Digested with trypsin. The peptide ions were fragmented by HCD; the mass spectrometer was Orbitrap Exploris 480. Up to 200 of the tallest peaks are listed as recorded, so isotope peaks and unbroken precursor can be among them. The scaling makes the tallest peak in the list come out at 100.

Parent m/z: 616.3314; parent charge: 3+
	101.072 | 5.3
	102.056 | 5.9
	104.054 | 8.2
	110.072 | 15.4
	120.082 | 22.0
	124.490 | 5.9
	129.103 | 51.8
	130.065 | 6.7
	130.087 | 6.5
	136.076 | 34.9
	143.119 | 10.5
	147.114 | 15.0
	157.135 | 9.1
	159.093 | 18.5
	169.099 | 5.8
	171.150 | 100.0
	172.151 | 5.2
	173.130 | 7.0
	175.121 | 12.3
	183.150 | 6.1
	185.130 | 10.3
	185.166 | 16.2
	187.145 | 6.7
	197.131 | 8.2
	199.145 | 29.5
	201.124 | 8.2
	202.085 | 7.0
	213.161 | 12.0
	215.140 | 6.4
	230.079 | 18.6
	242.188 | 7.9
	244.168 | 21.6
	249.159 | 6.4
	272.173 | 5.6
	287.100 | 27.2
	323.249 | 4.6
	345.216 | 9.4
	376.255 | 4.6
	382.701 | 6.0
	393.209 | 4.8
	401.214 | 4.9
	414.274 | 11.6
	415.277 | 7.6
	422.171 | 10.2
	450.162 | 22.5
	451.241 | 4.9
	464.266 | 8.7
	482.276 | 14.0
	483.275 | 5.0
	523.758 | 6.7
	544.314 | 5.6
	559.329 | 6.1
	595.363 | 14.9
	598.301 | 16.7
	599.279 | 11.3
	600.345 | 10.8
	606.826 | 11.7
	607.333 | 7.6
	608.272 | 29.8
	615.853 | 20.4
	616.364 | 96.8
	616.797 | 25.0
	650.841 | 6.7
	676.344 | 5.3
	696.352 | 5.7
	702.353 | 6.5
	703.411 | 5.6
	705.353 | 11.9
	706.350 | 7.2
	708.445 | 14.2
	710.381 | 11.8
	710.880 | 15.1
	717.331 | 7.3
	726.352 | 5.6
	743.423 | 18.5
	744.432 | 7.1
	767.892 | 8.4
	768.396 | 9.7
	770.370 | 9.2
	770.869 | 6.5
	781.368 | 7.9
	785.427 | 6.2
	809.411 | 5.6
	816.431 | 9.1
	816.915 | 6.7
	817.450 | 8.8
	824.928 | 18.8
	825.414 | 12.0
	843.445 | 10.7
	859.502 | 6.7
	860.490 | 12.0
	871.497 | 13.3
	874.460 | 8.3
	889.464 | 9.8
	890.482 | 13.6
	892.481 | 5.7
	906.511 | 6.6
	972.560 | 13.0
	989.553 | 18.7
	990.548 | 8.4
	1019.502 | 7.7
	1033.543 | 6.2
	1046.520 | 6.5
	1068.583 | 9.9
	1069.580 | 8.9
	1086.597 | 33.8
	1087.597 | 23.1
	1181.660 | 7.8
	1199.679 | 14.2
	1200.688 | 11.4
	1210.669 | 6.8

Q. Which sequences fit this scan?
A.
1. VVNDGYINTYIIHTPK [0.99]

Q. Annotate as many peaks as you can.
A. 171.150 (a2), 129.103 (y1-H2O), 136.076 (immonium Y), 1086.597 (y9), 199.145 (b2), 287.100 (int(NDG)), 1087.597 (y9 isotope), 450.162 (int(NDGY)), 244.168 (y2), 824.928 (y14++), 110.072 (immonium H), 710.880 (y12++ isotope), 147.114 (y1), 595.363 (y5), 708.445 (y6), 1199.679 (y10), 482.276 (y4), 871.497 (y7), 972.560 (y8), 710.381 (y12++), 1200.688 (y10 isotope), 600.345 (y10++), 1068.583 (y9-H2O), 345.216 (y3), 1069.580 (y9-H2O isotope), 464.266 (y4-H2O), 874.460 (y15++), 1181.660 (y10-H2O), 130.087 (y1-NH3), 172.151 (a2 isotope), 483.275 (y4 isotope)

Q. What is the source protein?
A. Uncharacterized protein (C3Y92_02085, A0A4P6HH62, Solidesulfovibrio carbinolicus), residues 79 to 94.